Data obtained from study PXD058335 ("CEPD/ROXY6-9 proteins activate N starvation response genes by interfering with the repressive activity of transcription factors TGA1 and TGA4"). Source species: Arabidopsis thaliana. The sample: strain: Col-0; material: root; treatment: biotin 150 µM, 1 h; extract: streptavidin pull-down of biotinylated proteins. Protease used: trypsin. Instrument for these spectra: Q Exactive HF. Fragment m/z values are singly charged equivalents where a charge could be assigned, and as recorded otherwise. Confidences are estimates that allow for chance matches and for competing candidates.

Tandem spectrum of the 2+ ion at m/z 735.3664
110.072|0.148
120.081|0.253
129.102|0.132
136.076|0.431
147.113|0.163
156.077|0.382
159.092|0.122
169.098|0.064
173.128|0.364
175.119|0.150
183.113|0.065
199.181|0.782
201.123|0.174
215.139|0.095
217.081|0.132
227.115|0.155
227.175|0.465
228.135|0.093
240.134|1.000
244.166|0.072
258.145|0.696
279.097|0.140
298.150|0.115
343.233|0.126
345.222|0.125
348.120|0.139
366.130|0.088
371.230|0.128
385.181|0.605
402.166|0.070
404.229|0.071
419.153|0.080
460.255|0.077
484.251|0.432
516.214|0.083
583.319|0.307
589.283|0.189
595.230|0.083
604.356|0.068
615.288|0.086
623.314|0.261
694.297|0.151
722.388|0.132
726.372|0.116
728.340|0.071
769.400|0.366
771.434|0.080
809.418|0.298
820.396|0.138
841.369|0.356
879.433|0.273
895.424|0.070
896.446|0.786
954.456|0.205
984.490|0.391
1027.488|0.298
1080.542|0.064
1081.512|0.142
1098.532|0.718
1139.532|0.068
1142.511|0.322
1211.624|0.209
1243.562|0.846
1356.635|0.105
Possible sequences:
#1 ILTDMSSVYDVAR	almost certain, 99%
Molecular formula: C63H104N16O22S
Monoisotopic mass: 1468.7232 Da
Precursor error: -3.4 ppm
From protein: Sec1 family domain-containing protein MIP3 (MIP3, F4IP69)
Protein positions: 282-294
Assignments: imm(Y) = 136.076, y1 = 175.119, a2 = 199.181, b2 = 227.175, y3 = 345.222, int. TDM = 348.120, y4 = 460.255, y5 = 623.314, y6 = 722.388, precursor-H2O++ = 726.372, y7 = 809.418, y8 = 896.446, y9 = 1027.488, y10 = 1142.511, y11 = 1243.562, y12 = 1356.635